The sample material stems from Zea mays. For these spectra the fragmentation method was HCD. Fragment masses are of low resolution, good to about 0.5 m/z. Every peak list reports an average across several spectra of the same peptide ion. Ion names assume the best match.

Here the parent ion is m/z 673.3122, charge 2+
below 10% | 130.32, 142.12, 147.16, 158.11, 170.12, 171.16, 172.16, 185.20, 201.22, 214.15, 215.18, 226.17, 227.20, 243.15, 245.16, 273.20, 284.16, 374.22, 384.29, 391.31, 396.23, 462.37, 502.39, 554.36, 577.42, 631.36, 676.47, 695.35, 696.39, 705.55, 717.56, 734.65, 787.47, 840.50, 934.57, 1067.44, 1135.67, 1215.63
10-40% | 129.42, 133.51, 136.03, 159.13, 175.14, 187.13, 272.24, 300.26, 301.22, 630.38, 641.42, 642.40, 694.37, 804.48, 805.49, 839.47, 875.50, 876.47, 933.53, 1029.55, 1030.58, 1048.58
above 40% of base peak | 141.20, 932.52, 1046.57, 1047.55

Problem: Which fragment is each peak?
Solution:
m/z 175.14: y1
m/z 391.31: y3
m/z 554.36: y4
m/z 641.42: y5
m/z 804.48: y6
m/z 875.50: y7
m/z 932.52: y8
m/z 1046.57: y9
m/z 300.26: b2
m/z 705.55: b6
m/z 158.11: y1-NH3
m/z 374.22: y3-NH3
m/z 787.47: y6-NH3
m/z 1029.55: y9-NH3
m/z 1215.63: y10-NH3
m/z 396.23: b3-H2O
m/z 272.24: a2
m/z 136.03: Y immonium
m/z 159.13: W immonium
m/z 642.40: y5 iso1
m/z 805.49: y6 iso1
m/z 933.53: y8 iso1
m/z 1030.58: y9-NH3 iso1
m/z 1047.55: y9 iso1

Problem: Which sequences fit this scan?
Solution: LWNGAYSYSER
Match confidence: 99%

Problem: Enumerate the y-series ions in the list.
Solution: y1, y3, y4, y5, y6, y7, y8 and y9.

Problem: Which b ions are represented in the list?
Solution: b2 and b6.

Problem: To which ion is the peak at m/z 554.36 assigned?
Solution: The identity of the m/z 554.36 peak is y4: the last 4 residues (YSER), charge 1+.